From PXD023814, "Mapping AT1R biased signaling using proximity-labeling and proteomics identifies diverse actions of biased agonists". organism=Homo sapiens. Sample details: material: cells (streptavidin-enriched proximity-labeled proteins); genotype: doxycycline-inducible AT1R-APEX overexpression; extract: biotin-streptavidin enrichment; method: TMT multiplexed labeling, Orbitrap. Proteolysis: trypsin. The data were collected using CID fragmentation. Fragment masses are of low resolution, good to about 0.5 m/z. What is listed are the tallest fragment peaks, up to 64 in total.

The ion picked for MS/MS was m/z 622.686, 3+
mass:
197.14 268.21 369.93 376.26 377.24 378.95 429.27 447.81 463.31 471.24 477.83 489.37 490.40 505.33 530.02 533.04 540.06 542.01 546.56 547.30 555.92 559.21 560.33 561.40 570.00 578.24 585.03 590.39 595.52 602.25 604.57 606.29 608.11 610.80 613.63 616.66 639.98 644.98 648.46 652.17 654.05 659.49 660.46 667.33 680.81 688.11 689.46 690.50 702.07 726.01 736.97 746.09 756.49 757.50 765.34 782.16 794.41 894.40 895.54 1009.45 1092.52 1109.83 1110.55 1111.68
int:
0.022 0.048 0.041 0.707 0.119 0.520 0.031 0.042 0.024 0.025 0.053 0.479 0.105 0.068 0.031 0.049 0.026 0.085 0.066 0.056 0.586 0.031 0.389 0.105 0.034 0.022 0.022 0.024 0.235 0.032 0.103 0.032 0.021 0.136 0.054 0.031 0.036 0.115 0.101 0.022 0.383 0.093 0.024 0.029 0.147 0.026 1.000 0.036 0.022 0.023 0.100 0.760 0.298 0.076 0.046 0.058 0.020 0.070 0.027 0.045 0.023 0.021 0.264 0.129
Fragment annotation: 376.26 -> y1 +K[TMT6plex]; 489.37 -> y2 +L; 560.33 -> y3 +A; 659.49 -> y4 +V; 756.49 -> y5 +P; 378.95 -> y5++; 429.27 -> y6++ +T; 688.11 -> y10++; 765.34 -> b4; 894.40 -> b5 +E; 1009.45 -> b6 +D; 505.33 -> b6++; 1110.55 -> b7 +T; 555.92 -> b7++; 604.57 -> b8++ +P; 654.05 -> b9++ +V; 689.46 -> b10++ +A; 746.09 -> b11++ +L; 1092.52 -> b7-H2O; 595.52 -> b8-H2O++; 644.98 -> b9-H2O++; 736.97 -> b11-H2O++; 680.81 -> b10-H2O++ or b10-NH3++; 377.24 -> y1 iso1; 490.40 -> y2 iso1; 561.40 -> y3 iso1; 660.46 -> y4 iso1; 757.50 -> y5 iso1; 895.54 -> b5 iso1; 1111.68 -> b7 iso1
Candidate: [TMT6plex]-VYC[Carbamidomethyl]LEDTPVALK[TMT6plex] (confidence 99%)
PTMs: a TMT 6/10/11-plex tag on the N-terminus, carbamidomethylation on C3 and a TMT 6/10/11-plex tag on K12 | Chemical formula: C79[13C]8H142N16[15N]2O24S | Matched intensity: 84% | Bonds covered: 9 of 11 | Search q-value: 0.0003 | From protein: Netrin receptor UNC5B (UNC5B, Q8IZJ1) | Residues: 714-725 | Neutral mass: 1865.036 Da